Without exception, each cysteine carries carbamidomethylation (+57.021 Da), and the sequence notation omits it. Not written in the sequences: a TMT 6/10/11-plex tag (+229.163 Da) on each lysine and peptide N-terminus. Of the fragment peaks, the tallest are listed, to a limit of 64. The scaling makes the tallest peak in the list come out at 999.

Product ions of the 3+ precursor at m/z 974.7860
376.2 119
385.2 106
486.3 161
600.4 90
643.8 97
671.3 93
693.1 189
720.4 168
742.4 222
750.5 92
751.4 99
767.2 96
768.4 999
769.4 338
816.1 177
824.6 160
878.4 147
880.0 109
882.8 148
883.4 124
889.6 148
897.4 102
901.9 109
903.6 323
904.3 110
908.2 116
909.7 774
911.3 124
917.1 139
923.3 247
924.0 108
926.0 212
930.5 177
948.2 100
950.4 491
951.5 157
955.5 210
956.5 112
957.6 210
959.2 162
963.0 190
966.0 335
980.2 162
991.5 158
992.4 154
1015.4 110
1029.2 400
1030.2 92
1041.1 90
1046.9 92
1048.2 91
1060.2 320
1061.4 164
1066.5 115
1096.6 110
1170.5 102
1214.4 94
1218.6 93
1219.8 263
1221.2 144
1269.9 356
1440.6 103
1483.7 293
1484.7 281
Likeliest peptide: VTFGEDLS(ph)PEVFDES(ph)LPANTPLR
Est. probability: 99%
Alternatives: none found
Modified residues: phosphorylation on S8 and phosphorylation on S15 | Precursor error: +0.7 ppm | Matched intensity: 43% | Backbone bonds with an ion: 9 of 22 | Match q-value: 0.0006 | Protein's organism: Homo sapiens | Order not fixed by the main ion series: V1-D6, S8-V11, D13-L16, P21-R23
Identified fragments:
768.4 y7
950.4 y9-H3PO4
1029.2 b16-H3PO4++
1269.9 b20++
769.4 y7 isotope
966.0 y16++
1483.7 b11
1484.7 b11 isotope
742.4 b11++
816.1 b12++
720.4 y12++
486.3 y4
824.6 b13-H3PO4++
991.5 b7
951.5 y9-H3PO4 isotope
878.4 b6
385.2 y3
671.3 y6
750.5 y7-H2O
600.4 y5

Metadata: The sample was sourced from Homo sapiens. Nuclear/cytosolic fractionation; LysC/trypsin digestion, TMT labelling and pooling, Fe-NTA phosphopeptide enrichment, high-pH reversed-phase fractionation (6 fractions); nanoLC on Accucore150 C18, Orbitrap Fusion Lumos, SPS-MS3 TMT. Conditions of this sample: strain: HEK293T; material: cells; extract: phosphopeptide enrichment (Fe-NTA); fraction: 4. Digestion enzyme: trypsin. Note that the data were acquired on Orbitrap Fusion Lumos with CID fragmentation. Fragment m/z values are accurate only to about 0.5.